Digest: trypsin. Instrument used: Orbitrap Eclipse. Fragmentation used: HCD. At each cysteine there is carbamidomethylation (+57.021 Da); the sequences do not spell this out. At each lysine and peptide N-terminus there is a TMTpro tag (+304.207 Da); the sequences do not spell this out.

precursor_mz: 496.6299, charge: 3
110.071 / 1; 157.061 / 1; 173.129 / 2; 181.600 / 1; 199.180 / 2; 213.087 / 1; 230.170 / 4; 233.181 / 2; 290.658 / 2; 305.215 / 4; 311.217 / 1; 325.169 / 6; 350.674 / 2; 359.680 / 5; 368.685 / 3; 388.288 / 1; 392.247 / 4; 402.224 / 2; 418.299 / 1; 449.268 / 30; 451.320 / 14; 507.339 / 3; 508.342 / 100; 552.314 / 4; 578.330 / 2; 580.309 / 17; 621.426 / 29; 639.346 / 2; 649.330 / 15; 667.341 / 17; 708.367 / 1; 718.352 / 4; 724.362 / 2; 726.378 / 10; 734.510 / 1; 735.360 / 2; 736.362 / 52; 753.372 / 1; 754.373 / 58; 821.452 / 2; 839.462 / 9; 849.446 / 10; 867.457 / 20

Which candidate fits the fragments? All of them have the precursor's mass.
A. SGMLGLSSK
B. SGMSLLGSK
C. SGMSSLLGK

SGMSSLLGK, labeled C. Count of matched b and y ions: 4 for A, 5 for B and 11 for C.

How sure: high, 99%
Fragment annotation: 451.320 -> y1 +K, 508.342 -> y2 +G, 621.426 -> y3 +L, 311.217 -> y3(2+), 734.510 -> y4 +L, 392.247 -> b1 +S, 449.268 -> b2 +G, 580.309 -> b3 +M, 667.341 -> b4 +S, 754.373 -> b5 +S, 867.457 -> b6 +L, 649.330 -> b4-18, 736.362 -> b5-18, 849.446 -> b6-18, 552.314 -> a3, 639.346 -> a4, 726.378 -> a5, 839.462 -> a6, 305.215 -> tag ion